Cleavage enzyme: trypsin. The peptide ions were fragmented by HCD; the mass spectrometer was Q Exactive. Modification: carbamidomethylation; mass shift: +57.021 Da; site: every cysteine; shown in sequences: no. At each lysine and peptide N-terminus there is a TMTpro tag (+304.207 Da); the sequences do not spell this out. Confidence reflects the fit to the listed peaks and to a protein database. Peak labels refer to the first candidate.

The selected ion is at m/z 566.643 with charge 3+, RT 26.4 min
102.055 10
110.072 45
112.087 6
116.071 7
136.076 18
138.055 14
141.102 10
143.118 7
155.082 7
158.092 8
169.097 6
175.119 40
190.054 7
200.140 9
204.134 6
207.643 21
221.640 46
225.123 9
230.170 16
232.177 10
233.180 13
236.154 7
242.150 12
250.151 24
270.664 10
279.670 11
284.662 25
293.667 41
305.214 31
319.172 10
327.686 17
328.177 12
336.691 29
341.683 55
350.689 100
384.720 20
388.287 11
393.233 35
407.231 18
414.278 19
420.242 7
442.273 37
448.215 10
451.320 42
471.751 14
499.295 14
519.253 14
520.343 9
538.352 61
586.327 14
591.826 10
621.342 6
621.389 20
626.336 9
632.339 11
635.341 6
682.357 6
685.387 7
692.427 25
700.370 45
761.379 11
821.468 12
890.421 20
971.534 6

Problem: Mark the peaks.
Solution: 451.320: y1, 538.352: y2, 685.387: y3, 442.273: b1, 221.640: b1(2+), 499.295: b2, 250.151: b2(2+), 586.327: b3, 293.667: b3(2+), 700.370: b4, 350.689: b4(2+), 407.231: b5(2+), 471.751: b6(2+), 520.343: y2-H2O, 621.389: y3-CH4SO, 692.427: y4-CH4SO, 821.468: y5-CH4SO, 284.662: b3-H2O(2+), 682.357: b4-H2O, 341.683: b4-H2O(2+), 414.278: a1, 102.055: Imm-E, 110.072: Imm-H, 305.214: tag ion

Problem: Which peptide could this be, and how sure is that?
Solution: HGSNIEAM[Oxidation]SK
Match confidence: 0.99

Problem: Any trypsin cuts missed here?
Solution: Count: 0.

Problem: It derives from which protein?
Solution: Acetyl-CoA acetyltransferase, cytosolic (ACAT2, Q9BWD1), residues 224 to 233.